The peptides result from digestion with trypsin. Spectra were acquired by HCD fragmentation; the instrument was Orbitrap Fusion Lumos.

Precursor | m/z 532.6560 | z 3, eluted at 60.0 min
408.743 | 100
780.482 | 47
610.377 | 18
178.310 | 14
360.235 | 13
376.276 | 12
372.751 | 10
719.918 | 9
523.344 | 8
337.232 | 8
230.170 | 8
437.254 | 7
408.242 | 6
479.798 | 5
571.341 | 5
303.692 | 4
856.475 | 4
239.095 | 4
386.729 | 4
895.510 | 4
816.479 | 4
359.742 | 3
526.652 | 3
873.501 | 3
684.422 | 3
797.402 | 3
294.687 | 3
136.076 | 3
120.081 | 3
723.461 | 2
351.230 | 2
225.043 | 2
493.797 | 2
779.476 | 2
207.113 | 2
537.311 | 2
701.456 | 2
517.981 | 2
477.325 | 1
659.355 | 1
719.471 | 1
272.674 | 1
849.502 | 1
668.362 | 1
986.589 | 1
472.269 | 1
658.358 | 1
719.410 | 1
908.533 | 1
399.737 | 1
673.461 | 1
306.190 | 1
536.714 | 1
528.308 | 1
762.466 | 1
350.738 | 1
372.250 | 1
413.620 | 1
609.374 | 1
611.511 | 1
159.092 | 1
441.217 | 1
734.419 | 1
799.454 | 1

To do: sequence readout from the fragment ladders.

The precursor ion (m/z 532.6560, charge 3+) has a neutral mass of 1594.946 Da.

y series, C-terminal residue first, counted from water plus a proton (19.018):
y1 376.276: +357.258 = K(+229.16)
y2 523.344: +147.068 = F
y3 610.377: +87.033 = S
y4 723.461: +113.084 = L/I
y5 780.482: +57.021 = G
y6 895.510: +115.028 = perhaps D
Between the last y ion and the whole peptide (MH+): 700.44 = an unassigned stretch

b ions: N-terminus first, starting mass one proton (1.007):
b? 701.456: +700.449 = a gap that may be K(+229.16) + N, after taking off the terminal +229.16 (this step gives no order)
b? 816.479: +115.023 = perhaps D
b? 873.501: +57.022 = G
b? 986.589: +113.088 = L/I
Whole peptide (MH+, less water) minus the last b ion: 591.35 = an unassigned stretch

Sequence with mass gaps: <700.449><115.023>GLSFK(tmt). L stands for leucine or isoleucine, which have the same mass.

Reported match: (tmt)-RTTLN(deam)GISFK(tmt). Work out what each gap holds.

700.449 = (tmt)-RTTL (calculated 700.443)
115.023 = N(deam) (calculated 115.027)
The whole peptide comes to 1594.945 Da, against 1594.946 measured.

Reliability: very high
Interpreted peaks:
* 120.081 = immonium F
* 230.170 = whole tag
* 294.687 = b3²⁺
* 351.230 = b4²⁺
* 376.276 = y1
* 399.737 = b5-H2O²⁺
* 408.743 = b5²⁺
* 437.254 = b6²⁺
* 493.797 = b7²⁺
* 523.344 = y2
* 526.652 = parent-H2O³⁺
* 528.308 = b8-H2O²⁺
* 537.311 = b8²⁺
* 571.341 = b3-NH3
* 610.377 = y3
* 673.461 = a4
* 684.422 = b4-NH3
* 701.456 = b4
* 723.461 = y4
* 762.466 = y5-H2O
* 780.482 = y5
* 799.454 = b5-NH3
* 816.479 = b5
* 856.475 = b6-NH3
* 873.501 = b6
* 895.510 = y6
* 986.589 = b7